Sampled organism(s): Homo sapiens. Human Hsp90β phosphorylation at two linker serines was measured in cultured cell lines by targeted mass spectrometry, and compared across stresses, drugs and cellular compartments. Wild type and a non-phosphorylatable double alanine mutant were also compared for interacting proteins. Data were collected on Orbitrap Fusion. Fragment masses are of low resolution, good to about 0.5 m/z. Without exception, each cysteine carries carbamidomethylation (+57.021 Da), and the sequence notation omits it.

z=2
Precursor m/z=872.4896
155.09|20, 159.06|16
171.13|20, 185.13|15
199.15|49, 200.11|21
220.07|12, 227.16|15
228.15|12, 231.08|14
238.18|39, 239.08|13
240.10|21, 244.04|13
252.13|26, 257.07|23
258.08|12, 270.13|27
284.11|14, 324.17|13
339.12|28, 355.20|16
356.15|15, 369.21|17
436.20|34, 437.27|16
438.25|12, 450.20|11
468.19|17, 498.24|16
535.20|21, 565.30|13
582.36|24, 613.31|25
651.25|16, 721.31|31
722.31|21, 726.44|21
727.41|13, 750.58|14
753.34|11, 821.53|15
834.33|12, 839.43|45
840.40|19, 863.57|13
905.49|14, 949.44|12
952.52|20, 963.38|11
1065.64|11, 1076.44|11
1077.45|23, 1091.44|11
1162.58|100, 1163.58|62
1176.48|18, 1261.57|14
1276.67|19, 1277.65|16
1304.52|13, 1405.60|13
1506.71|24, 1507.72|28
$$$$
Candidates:
  TK(+8.01)TENPLILIDEVDK(+8.01), probability 99%
Mods: a heavy SILAC label on K2 and a heavy SILAC label on K15; Molecular formula: C64[13C]12H130N14[15N]4O27; Mass error: +0.6 ppm; Organism: Homo sapiens; Measured neutral mass: 1742.965 Da
Annotation:
155.09 y1
270.13 y2
369.21 y3
498.24 y4
613.31 y5
726.44 y6
839.43 y7
952.52 y8
1065.64 y9
1162.58 y10
1276.67 y11
1405.60 y12
1506.71 y13
238.18 b2
339.12 b3
468.19 b4
582.36 b5
905.49 b8
252.13 y2-H2O
220.07 b2-H2O
450.20 b4-H2O
565.30 b5-NH3
651.25 a6
863.57 parent-H2O^2
727.41 y6 iso1
840.40 y7 iso1
1163.58 y10 iso1
1277.65 y11 iso1